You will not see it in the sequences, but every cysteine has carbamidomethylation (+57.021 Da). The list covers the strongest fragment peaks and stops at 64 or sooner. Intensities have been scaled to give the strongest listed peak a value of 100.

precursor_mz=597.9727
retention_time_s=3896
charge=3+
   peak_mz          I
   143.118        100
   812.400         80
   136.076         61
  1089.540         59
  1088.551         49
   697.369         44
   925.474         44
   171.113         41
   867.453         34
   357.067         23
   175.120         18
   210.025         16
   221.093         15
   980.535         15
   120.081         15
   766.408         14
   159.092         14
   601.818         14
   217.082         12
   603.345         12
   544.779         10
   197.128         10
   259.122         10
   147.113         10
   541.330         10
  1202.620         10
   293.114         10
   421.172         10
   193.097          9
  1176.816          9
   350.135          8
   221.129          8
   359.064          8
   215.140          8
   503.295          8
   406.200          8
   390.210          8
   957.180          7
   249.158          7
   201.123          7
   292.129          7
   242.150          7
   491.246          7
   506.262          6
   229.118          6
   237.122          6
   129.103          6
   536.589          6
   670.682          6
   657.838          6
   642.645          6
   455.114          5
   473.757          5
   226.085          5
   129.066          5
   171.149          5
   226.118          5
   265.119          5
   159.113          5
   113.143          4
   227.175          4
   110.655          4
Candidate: AVAGYEIYLDGHLTNR - 99%
Mods: none; Molecular formula: C80H122N22O25; Theoretical neutral mass: 1790.8951 Da; Error: +0.6 ppm; Share of listed intensity explained: 55%; Bonds covered: 8 of 15; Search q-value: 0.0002; Source protein: PFTAIRE-interacting factor 1B (Pif1B, Q8WTI7); Location: 939-954; Protein's organism: Drosophila melanogaster; Stretches of unproven order: A1-V2, G4-I7, Y8-L9, G11-H12, T14-N15
Assigned peaks: 175.120 y1, 390.210 y3, 503.295 y4, 697.369 y6, 812.400 y7, 1088.551 y9, 544.779 y9++, 171.113 b2, 242.150 b3, 143.118 a2, 129.066 internal AG, 193.097 internal GY-CO, 197.128 internal LT-H2O, 201.123 internal LD-CO, 215.140 internal LT, 221.093 internal GY, 229.118 internal LD, 265.119 internal YE-CO, 292.129 internal AGY, 293.114 internal YE, 350.135 internal GYE, 406.200 internal YEI, 421.172 internal AGYE, 136.076 imm Y

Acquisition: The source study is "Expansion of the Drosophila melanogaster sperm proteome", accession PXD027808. The sample is from Drosophila melanogaster. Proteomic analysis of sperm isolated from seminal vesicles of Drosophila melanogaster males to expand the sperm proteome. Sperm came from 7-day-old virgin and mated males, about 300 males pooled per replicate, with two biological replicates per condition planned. Sample conditions: strain: w1118; material: sperm from seminal vesicles; time: 7 days old; medium: cornmeal medium. The protein sample was treated with trypsin for digestion. Acquisition was done on Q Exactive.